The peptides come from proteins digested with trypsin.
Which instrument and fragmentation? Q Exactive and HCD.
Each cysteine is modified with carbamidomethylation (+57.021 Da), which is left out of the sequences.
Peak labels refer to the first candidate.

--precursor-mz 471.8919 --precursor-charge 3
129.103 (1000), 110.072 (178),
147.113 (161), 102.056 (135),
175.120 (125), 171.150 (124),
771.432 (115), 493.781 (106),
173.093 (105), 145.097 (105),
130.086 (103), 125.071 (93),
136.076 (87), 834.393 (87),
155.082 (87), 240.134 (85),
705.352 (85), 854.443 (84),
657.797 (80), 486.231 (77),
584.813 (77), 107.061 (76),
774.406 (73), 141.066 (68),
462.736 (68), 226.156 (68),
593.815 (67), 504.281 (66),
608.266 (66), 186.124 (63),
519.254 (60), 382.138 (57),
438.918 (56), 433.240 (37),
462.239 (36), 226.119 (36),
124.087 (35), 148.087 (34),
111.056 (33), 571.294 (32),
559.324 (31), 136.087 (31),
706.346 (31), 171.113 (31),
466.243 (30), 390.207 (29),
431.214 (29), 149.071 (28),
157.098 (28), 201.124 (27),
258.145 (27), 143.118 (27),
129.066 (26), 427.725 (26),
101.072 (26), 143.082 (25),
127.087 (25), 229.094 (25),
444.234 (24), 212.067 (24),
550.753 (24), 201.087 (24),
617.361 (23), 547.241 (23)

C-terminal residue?
R = arginine.

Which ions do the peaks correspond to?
{"101.072": "imm Q", "102.056": "imm E", "110.072": "imm H", "171.150": "a2", "175.120": "y1", "390.207": "y3", "486.231": "y8^2", "519.254": "y4", "550.753": "y9^2", "608.266": "y10^2", "657.797": "y11^2", "705.352": "y6", "834.393": "y7"}

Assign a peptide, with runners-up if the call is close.
VVDEHESVEQSR
Estimated confidence: very high

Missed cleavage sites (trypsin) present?
No site was missed.

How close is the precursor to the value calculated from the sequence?
Calculation gives m/z 471.8917, hence an error of +0.5 ppm.

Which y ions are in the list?
y1, y3, y4, y6, y7, y8, y9, y10 and y11.